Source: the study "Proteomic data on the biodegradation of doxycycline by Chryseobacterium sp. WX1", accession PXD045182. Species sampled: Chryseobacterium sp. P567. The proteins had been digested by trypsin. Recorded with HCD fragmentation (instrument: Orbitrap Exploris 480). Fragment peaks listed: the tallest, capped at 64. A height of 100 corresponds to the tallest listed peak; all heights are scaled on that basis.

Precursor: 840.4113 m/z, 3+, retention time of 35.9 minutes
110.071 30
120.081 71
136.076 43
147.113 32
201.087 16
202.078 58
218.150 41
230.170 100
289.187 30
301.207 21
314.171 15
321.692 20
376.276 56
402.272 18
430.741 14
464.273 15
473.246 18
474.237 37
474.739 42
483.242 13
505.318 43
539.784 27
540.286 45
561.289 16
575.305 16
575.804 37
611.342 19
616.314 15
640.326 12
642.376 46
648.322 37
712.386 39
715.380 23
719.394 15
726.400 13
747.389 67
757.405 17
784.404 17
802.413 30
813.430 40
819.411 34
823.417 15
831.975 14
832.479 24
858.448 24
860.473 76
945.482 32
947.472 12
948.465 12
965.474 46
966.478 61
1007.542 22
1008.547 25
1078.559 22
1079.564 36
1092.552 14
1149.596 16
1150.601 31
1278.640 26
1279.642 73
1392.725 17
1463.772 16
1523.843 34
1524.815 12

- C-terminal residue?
  K, lysine.

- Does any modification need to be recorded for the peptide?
  Yes, it bears a TMT 6/10/11-plex tag on the N-terminus, oxidation on M10 and a TMT 6/10/11-plex tag on K18.

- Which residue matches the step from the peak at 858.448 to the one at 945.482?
  The observed gap, 87.034, agrees with the residue mass of serine (S), 87.032.

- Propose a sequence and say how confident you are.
  #1 [TMT6plex]-MAESVLFSGM[Oxidation]EFSTDHEK[TMT6plex] [almost certain, 99%]

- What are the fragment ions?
  110.071: H immonium
120.081: F immonium
230.170: whole tag
321.692: y3^2+
376.276: y1
473.246: y6^2+
505.318: y2
561.289: b3
642.376: y3
648.322: b4
719.394: a5
747.389: b5
757.405: y4
832.479: a6
858.448: y5
860.473: b6
945.482: y6
1007.542: b7
1008.547: b7 iso1
1092.552: y7

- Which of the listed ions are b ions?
  b3, b4, b5, b6 and b7.

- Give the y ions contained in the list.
  y1, y2, y3, y4, y5, y6 and y7.

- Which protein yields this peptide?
  Probable malate:quinone oxidoreductase (mqo, A0A411DPT8, Chryseobacterium indologenes), residues 142 to 159.